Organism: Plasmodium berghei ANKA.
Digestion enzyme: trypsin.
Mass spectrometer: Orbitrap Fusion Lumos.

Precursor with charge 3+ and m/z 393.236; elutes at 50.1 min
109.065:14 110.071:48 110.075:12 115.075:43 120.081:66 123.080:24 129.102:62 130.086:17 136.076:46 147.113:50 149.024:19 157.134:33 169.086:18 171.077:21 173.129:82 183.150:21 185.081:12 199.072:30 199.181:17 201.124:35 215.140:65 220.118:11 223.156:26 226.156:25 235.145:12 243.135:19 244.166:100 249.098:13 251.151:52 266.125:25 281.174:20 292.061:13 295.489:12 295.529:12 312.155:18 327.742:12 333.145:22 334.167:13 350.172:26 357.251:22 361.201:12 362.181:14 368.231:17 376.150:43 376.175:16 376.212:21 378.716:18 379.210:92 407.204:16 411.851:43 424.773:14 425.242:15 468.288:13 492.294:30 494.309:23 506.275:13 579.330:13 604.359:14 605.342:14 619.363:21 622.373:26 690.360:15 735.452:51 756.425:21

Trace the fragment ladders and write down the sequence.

The precursor, m/z 393.236 with charge state 3+, has neutral mass 1176.686 Da.

y-ion ladder, read starting at the C-terminus, from H2O plus a proton (19.018):
y1 147.113: +128.095 = K
y2 244.166: +97.053 = P
y3 357.251: +113.085 = L/I
y4 494.309: +137.058 = H
y5 622.373: +128.064 = Q
y6 735.452: +113.079 = L/I
Last y -> MH+ (whole peptide): 442.24 = a gap, not read here

Together the steps give [gap 442.24]LQHLPK, with each open stretch written as its mass. L is written for L/I.

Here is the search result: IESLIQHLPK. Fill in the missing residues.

Gap 442.24 -> IESL (442.243)
Total: 1176.687 Da calculated, 1176.686 Da from the precursor.

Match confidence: 99%
Peak annotations:
244.17	y2
379.21	internal IQH
215.14	a2
129.10	y1-18
735.45	y6
147.11	y1
110.07	imm H
492.29	internal LIQH
622.37	y5
226.16	y2-18
494.31	y4
357.25	y3
243.14	b2
312.16	b3-18
368.23	y6^2
130.09	y1-17
425.24	b4-18
605.34	y5-17
424.77	y7^2
468.29	y8^2